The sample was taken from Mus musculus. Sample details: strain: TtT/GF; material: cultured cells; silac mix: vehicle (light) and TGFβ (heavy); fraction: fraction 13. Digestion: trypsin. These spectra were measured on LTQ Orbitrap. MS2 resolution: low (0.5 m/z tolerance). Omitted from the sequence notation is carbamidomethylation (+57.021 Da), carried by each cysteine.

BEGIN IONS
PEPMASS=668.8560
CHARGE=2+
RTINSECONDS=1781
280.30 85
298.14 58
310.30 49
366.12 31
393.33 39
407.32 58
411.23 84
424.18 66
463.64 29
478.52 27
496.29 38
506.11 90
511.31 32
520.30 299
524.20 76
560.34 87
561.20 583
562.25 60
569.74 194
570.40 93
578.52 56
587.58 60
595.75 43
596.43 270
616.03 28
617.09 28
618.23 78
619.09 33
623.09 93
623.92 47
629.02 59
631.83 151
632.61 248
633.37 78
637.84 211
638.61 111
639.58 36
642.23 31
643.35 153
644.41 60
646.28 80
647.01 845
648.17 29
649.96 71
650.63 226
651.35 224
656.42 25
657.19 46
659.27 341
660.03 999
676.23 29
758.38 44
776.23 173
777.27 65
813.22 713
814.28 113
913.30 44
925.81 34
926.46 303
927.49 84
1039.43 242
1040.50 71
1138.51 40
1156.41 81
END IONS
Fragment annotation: 310.30 is y2 +ER(+6); 424.18 is y3 +N; 561.20 is y4 +H; 676.23 is y5 +D; 813.22 is y6 +H; 926.46 is y7 +L; 463.64 is y7(2+); 1039.43 is y8 +L; 520.30 is y8(2+); 618.23 is y10(2+) +PV; 298.14 is b3 +TPV; 411.23 is b4 +L; 524.20 is b5 +L; 776.23 is b7 +HD; 913.30 is b8 +H; 1156.41 is b10 +NE; 393.33 is b4-H2O; 506.11 is b5-H2O; 643.35 is b6-H2O; 758.38 is b7-H2O; 496.29 is a5; 569.74 is y9(2+) or b10-H2O(2+); 660.03 is precursor-H2O(2+); 562.25 is y4+i; 644.41 is b6-H2O+i; 777.27 is b7+i; 814.28 is y6+i; 927.49 is y7+i; 1040.50 is y8+i
Peptide candidates:
1) TPVLLHDHNER(+6) (confidence 99%)
Modified residues: a heavy SILAC label on R11 | Elemental formula: C51[13C]6H91N19O18 | Monoisotopic mass: 1335.6991 Da | Mass error: -1.2 ppm | Matched intensity: 55% | Backbone bonds with an ion: 9 of 10 | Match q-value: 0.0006 | Protein: Aminoacylase-1 (Acy1, Q99JW2) | Protein's organism: Mus musculus | Precursor neutral mass: 1335.697 Da